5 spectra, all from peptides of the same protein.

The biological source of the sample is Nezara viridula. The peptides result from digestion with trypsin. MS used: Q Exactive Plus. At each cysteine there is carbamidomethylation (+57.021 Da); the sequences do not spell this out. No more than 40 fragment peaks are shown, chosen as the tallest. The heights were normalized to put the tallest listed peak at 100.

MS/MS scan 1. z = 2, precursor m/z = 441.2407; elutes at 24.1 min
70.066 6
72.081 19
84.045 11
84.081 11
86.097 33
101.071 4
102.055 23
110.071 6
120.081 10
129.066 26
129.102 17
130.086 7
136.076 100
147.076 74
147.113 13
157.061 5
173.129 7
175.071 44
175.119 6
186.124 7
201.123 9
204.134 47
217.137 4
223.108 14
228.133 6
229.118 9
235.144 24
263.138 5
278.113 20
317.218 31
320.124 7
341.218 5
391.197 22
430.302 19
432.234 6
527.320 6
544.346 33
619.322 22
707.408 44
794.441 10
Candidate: SSYNLLGK, 99%
Ions assigned:
70.066 6 ?
72.081 19 ?
84.045 11 ?
84.081 11 imm K-NH3
86.097 33 imm L/I
101.071 4 ?
102.055 23 ?
110.071 6 ?
120.081 10 ?
129.066 26 ?
129.102 17 y1-H2O
130.086 7 y1-NH3
136.076 100 imm Y
147.076 74 a2
147.113 13 y1
157.061 5 b2-H2O
173.129 7 ?
175.071 44 b2
175.119 6 ?
186.124 7 y2-H2O
201.123 9 ?
204.134 47 y2
217.137 4 ?
223.108 14 ?
228.133 6 internal-NL
229.118 9 ?
235.144 24 ?
263.138 5 ?
278.113 20 internal-YN
317.218 31 y3
320.124 7 b3-H2O
341.218 5 internal-NLL
391.197 22 internal-YNL
430.302 19 y4
432.234 6 precursor-H2O++
527.320 6 y5-NH3
544.346 33 y5
619.322 22 ?
707.408 44 y6
794.441 10 y7

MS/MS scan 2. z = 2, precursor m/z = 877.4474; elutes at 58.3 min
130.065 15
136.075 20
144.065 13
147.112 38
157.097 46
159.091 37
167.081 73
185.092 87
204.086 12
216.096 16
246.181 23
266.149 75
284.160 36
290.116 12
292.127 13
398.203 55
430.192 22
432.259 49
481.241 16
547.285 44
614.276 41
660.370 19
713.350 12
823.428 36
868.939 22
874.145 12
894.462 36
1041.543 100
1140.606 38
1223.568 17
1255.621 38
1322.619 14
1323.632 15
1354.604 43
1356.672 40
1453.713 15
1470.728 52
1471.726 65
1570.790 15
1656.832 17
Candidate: PSVNTDVFAYIDWVK, 99%
Ions assigned:
130.065 15 ?
136.075 20 imm Y
144.065 13 ?
147.112 38 y1
157.097 46 a2
159.091 37 imm W
167.081 73 b2-H2O
185.092 87 b2
204.086 12 ?
216.096 16 internal-NT
246.181 23 y2
266.149 75 b3-H2O
284.160 36 b3
290.116 12 ?
292.127 13 ?
398.203 55 b4
430.192 22 internal-VNTD
432.259 49 y3
481.241 16 b5-H2O
547.285 44 y4
614.276 41 b6
660.370 19 y5
713.350 12 b7
823.428 36 y6
868.939 22 ?
874.145 12 ?
894.462 36 y7
1041.543 100 y8
1140.606 38 y9
1223.568 17 ?
1255.621 38 y10
1322.619 14 b12
1323.632 15 b12 iso1
1354.604 43 ?
1356.672 40 y11
1453.713 15 ?
1470.728 52 y12
1471.726 65 y12 iso1
1570.790 15 ?
1656.832 17 y14

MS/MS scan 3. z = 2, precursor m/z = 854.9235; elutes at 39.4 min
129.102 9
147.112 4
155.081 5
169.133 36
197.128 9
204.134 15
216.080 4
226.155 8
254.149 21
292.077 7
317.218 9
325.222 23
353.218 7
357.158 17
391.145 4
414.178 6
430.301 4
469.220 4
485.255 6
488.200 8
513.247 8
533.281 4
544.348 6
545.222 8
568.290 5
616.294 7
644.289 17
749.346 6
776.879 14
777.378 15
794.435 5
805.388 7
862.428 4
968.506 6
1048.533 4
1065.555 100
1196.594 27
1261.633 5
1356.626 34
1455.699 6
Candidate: VGPVCMPSSSYNLLGK, 99%
Ions assigned:
129.102 9 a2
147.112 4 y1
155.081 5 internal-GP
169.133 36 internal-PV-CO
197.128 9 internal-PV
204.134 15 y2
216.080 4 ?
226.155 8 a3
254.149 21 b3
292.077 7 internal-CM
317.218 9 y3
325.222 23 a4
353.218 7 b4
357.158 17 internal-PVC
391.145 4 internal-VCM
414.178 6 internal-GPVC
430.301 4 y4
469.220 4 ?
485.255 6 a5
488.200 8 internal-PVCM
513.247 8 b5
533.281 4 y10++
544.348 6 y5
545.222 8 ?
568.290 5 ?
616.294 7 a6
644.289 17 b6
749.346 6 ?
776.879 14 y14++
777.378 15 y14++ iso1
794.435 5 y7
805.388 7 y15++
862.428 4 ?
968.506 6 y9
1048.533 4 y10-NH3
1065.555 100 y10
1196.594 27 y11
1261.633 5 ?
1356.626 34 y12
1455.699 6 y13

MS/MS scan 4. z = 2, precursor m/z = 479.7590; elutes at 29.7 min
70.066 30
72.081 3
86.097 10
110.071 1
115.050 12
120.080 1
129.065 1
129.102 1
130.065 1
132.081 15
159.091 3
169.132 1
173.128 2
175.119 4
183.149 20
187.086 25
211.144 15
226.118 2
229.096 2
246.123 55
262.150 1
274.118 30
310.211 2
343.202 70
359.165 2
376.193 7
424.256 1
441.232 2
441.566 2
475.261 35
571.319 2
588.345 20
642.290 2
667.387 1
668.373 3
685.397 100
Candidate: SWPLVNSR, 99%
Ions assigned:
70.066 30 imm P
72.081 3 imm V
86.097 10 imm L/I
110.071 1 ?
115.050 12 ?
120.080 1 ?
129.065 1 ?
129.102 1 ?
130.065 1 ?
132.081 15 ?
159.091 3 imm W
169.132 1 ?
173.128 2 ?
175.119 4 y1
183.149 20 internal-PL-CO
187.086 25 ?
211.144 15 internal-PL
226.118 2 ?
229.096 2 ?
246.123 55 a2
262.150 1 y2
274.118 30 b2
310.211 2 internal-PLV
343.202 70 y6++
359.165 2 y3-NH3
376.193 7 y3
424.256 1 internal-PLVN
441.232 2 ?
441.566 2 ?
475.261 35 y4
571.319 2 y5-NH3
588.345 20 y5
642.290 2 ?
667.387 1 y6-H2O
668.373 3 y6-NH3
685.397 100 y6

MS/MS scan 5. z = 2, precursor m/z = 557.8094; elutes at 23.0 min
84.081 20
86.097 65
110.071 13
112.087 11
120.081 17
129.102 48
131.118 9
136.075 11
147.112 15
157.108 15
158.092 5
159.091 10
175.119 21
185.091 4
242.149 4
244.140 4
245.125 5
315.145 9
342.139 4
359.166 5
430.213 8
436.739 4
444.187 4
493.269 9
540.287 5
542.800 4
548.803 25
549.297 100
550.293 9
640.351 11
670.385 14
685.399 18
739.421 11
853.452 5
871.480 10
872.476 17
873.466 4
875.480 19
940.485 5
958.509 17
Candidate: RSWPLVNSR, 99%
Ions assigned:
84.081 20 ?
86.097 65 imm L/I
110.071 13 ?
112.087 11 imm R-NH3
120.081 17 ?
129.102 48 ?
131.118 9 ?
136.075 11 ?
147.112 15 ?
157.108 15 y1-H2O
158.092 5 y1-NH3
159.091 10 imm W
175.119 21 y1
185.091 4 ?
242.149 4 ?
244.140 4 b2
245.125 5 y2-NH3
315.145 9 ?
342.139 4 ?
359.166 5 y3-NH3
430.213 8 b3
436.739 4 ?
444.187 4 ?
493.269 9 ?
540.287 5 ?
542.800 4 ?
548.803 25 precursor-H2O++
549.297 100 precursor-NH3++
550.293 9 ?
640.351 11 b5
670.385 14 ?
685.399 18 y6
739.421 11 b6
853.452 5 b7
871.480 10 y7
872.476 17 ?
873.466 4 ?
875.480 19 ?
940.485 5 b8
958.509 17 y8

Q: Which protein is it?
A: Peptidase S1 domain-containing protein (NEZAVI_LOCUS10082, A0A9P0HFB8).

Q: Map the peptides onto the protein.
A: VGPVCMPSSSYNLLGK (139-154), SSYNLLGK (147-154), RSWPLVNSR (471-479), SWPLVNSR (472-479), PSVNTDVFAYIDWVK (530-544).

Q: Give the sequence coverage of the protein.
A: 40 of its 560 residues (7%).